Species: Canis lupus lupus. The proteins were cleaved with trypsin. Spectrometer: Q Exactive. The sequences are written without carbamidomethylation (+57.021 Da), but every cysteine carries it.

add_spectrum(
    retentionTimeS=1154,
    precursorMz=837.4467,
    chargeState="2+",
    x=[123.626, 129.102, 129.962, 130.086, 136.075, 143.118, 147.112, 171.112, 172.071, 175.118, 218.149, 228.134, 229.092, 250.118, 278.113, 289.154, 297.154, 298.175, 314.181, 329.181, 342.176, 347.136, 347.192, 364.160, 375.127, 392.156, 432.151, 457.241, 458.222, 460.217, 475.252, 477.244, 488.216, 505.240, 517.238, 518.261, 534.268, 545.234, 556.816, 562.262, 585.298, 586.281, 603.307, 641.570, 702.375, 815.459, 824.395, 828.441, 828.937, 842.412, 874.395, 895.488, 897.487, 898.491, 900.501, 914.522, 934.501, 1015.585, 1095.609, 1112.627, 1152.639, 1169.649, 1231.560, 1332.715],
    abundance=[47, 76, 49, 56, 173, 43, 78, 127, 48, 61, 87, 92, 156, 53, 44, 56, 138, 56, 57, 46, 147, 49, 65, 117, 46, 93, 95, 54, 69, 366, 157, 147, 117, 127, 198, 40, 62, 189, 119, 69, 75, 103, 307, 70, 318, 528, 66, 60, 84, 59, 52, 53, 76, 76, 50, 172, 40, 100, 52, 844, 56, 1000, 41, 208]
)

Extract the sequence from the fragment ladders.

The precursor, m/z 837.4467 with charge state 2+, has neutral mass 1672.879 Da.

y ions: C-terminus first, starting mass water plus a proton (19.018):
y1 147.112: +128.094 = K
y2 218.149: +71.037 = A
y3 347.192: +129.043 = E
y4 475.252: +128.060 = Q
y5 603.307: +128.055 = Q
y6 702.375: +99.068 = V
y7 815.459: +113.084 = L/I
y8 914.522: +99.063 = V
y10 1112.627: +198.105 = a gap that may be P + T (this step gives no order)
y11 1169.649: +57.022 = G
y12 1332.715: +163.066 = Y
Subtract the last y ion from the whole peptide (MH+): 341.17 = a gap that this step does not resolve

b ladder, starting at 1.007 for a proton, read from the N-terminus:
b2 171.112: +170.105 = a gap that may be A + V, or G + L/I (this step gives no order)
b3 228.134: +57.022 = G
b4 342.176: +114.042 = N
b5 505.240: +163.064 = Y
b6 562.262: +57.022 = G

Combined: [170.105 Da]GNYG[198.105 Da]VLVQQEAK. These steps give only the mass of each gap. L = Leu or Ile.

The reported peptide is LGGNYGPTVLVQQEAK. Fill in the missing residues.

Gap 170.105 -> LG (170.106)
Gap 198.105 -> PT (198.100)
Calculated mass 1672.878 Da; observed 1672.879 Da.

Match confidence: 0.99
Peak annotations: 1169.649 -> y11; 1112.627 -> y10; 815.459 -> y7; 702.375 -> y6; 603.307 -> y5; 1332.715 -> y12; 545.234 -> b6-17; 136.075 -> imm(Y); 914.522 -> y8; 475.252 -> y4; 229.092 -> int. GGN; 477.244 -> a5; 342.176 -> b4; 505.240 -> b5; 171.112 -> b2; 556.816 -> y10^2; 488.216 -> b5-17; 586.281 -> y5-17; 392.156 -> int. GGNY; 228.134 -> b3; 218.149 -> y2; 828.937 -> parent-17^2; 147.112 -> y1; 129.102 -> y1-18; 585.298 -> y5-18; 458.222 -> y4-17; 562.262 -> b6; 347.192 -> y3; 534.268 -> a6; 828.441 -> parent-18^2; 314.181 -> a4; 298.175 -> int. PTV; 130.086 -> y1-17; 457.241 -> y4-18; 250.118 -> int. NY-28; 1095.609 -> y10-17; 172.071 -> int. GN; 329.181 -> y3-18; 278.113 -> int. NY; 143.118 -> a2